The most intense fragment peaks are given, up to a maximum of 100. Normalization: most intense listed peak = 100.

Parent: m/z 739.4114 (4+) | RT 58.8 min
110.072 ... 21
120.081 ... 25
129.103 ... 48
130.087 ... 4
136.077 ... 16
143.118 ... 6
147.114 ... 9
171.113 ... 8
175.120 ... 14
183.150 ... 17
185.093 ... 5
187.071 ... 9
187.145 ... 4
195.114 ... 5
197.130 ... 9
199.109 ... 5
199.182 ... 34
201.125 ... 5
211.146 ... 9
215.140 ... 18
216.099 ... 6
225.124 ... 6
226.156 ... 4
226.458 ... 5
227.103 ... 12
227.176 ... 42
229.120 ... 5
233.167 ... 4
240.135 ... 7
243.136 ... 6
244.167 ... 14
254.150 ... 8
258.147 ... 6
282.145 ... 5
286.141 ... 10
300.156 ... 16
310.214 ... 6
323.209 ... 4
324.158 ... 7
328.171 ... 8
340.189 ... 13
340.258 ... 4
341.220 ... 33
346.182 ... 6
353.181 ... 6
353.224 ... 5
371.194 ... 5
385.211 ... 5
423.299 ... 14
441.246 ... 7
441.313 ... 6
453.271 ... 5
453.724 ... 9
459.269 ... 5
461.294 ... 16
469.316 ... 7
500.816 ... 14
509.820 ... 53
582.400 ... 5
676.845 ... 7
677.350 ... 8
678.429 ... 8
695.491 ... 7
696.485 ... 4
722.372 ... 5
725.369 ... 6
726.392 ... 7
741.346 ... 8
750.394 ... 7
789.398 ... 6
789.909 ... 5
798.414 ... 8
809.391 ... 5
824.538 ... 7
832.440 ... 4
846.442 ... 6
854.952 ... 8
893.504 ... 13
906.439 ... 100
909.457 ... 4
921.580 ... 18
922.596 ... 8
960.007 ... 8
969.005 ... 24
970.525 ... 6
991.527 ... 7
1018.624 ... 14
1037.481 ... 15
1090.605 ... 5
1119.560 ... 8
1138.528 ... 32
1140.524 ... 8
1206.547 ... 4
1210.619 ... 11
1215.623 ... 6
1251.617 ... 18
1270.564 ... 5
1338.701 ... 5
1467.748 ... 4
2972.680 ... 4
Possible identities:
* EGIAVEKPIYN[Deamidated]HVSGLLDPPELIKPPK (0.90)
Modifications: deamidation on N11; Elemental formula: C137H220N32O40; Error: +0.0 ppm; Share of listed intensity explained: 41%; Order taken from the database: E1-G2, V5-N11, V13-G15, L17-D18, P20-E21
Interpreted peaks: immonium H (110.072) | y1-18 (129.103) | y1-17 (130.087) | immonium Y (136.077) | y1 (147.114) | y3(2+) (171.113) | b2 (187.071) | y2-18 (226.156) | int. SGL-18 (240.135) | y2 (244.167) | int. SGL (258.147) | b3-18 (282.145) | b3 (300.156) | y3-18 (323.209) | int. PPE (324.158) | int. PEL (340.189) | y3 (341.220) | b4-18 (353.181) | b4 (371.194) | int. PELI (453.271) | y8(2+) (461.294) | y4 (469.316) | y9-18(2+) (500.816) | y9(2+) (509.820) | y5 (582.400) | b12(2+) (676.845) | b12(2+) isotope (677.350) | y6 (695.491) | int. PIYN[Deamidated]HV (725.369) | b15-18(2+) (789.398) | b15(2+) (798.414) | b16-17(2+) (846.442) | b16(2+) (854.952) | y8 (921.580) | b18-18(2+) (960.007) | b18(2+) (969.005) | y9 (1018.624) | b11 (1215.623)

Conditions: For digestion, trypsin was used. Fragmentation used: HCD.